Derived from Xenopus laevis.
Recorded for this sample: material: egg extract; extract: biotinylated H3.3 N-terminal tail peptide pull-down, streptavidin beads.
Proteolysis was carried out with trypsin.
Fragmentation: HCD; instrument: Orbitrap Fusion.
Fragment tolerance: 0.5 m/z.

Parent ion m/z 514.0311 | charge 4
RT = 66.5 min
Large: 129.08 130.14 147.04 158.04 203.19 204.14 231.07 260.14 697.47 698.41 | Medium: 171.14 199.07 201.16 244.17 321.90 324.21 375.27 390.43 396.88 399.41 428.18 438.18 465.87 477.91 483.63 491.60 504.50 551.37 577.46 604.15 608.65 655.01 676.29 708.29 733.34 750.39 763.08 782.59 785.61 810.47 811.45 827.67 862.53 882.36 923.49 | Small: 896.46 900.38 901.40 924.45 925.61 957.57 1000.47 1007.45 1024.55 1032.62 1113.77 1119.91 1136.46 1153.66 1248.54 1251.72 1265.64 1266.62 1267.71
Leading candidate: MVVAKEELETLLNHADIK
Chance of being right: 99%
Modified residues: none; Formula: C90H153N23O29S; Mass error: +1.3 ppm; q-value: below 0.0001; Observed mass: 2052.095 Da; Order taken from the database: M1-V2, A4-K5, E6-L8, N13-A15
Matched peaks:
mz,ion
147.04,y1+ +K
260.14,y2+ +I
375.27,y3+ +D
697.47,y6+ +NHA
810.47,y7+ +L
923.49,y8+ +L
1024.55,y9+ +T
1153.66,y10+ +E
577.46,y10++
763.08,y13++ +EEL
862.53,y15++ +AK
608.65,y16+++ +V
231.07,b2+ +MV
900.38,b8+
129.08,y1-H2O+
428.18,y4-H2O+
1007.45,y9-NH3+
203.19,a2+
811.45,y7+ iso1
924.45,y8+ iso1